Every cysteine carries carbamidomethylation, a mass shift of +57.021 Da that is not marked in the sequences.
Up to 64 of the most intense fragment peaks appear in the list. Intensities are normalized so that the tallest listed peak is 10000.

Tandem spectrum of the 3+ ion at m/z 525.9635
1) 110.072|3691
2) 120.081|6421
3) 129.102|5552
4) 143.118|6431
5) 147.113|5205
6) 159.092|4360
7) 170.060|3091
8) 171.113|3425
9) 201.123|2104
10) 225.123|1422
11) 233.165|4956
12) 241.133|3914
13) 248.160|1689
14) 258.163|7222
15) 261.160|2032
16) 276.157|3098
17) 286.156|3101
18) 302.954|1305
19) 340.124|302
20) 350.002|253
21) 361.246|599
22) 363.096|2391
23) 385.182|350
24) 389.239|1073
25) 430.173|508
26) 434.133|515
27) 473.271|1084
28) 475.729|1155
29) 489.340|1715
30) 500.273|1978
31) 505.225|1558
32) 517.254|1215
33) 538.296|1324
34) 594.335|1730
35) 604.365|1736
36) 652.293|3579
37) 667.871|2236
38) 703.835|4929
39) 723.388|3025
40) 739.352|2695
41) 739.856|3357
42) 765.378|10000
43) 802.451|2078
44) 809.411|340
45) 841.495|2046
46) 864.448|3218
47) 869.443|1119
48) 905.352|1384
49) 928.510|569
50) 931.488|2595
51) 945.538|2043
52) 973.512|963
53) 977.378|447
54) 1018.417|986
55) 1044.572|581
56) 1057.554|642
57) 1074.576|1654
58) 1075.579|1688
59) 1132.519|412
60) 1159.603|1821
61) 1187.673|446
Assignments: 147.113 -> y1; 248.160 -> y2; 361.246 -> y3; 489.340 -> y4; 604.365 -> y5; 945.538 -> y8; 473.271 -> y8^2+; 1074.576 -> y9; 1187.673 -> y10; 594.335 -> y10^2+; 667.871 -> y11^2+; 129.102 -> y1-18; 928.510 -> y8-17; 1057.554 -> y9-17; 723.388 -> y12-17^2+; 225.123 -> b2-17; 120.081 -> imm F; 1075.579 -> y9 isotope
First choice: IQFLENNLDKLTK
Reliability: almost certain
Lower-ranked matches: none close
Modifications: none; Chemical formula: C71H118N18O22; Precursor mass error: +1.2 ppm; Explained intensity: 28%; Bonds covered: 9 of 12; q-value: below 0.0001; Order not shown by the fragments: I1-Q2, N6-L8
Probably co-isolated: VASCDIEHYLLEK (3+), giving 171.113 -> b2; 276.157 -> y2; 389.239 -> y3; 931.488 -> y7; 1044.572 -> y8; 1159.603 -> y9

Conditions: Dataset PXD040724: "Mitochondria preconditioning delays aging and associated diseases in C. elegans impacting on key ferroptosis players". Origin (species): Caenorhabditis elegans. Experimental condition: material: whole worms; extract: tryptic digest of worm lysate. Proteins were subjected to digestion with trypsin. Spectra were acquired on Q Exactive.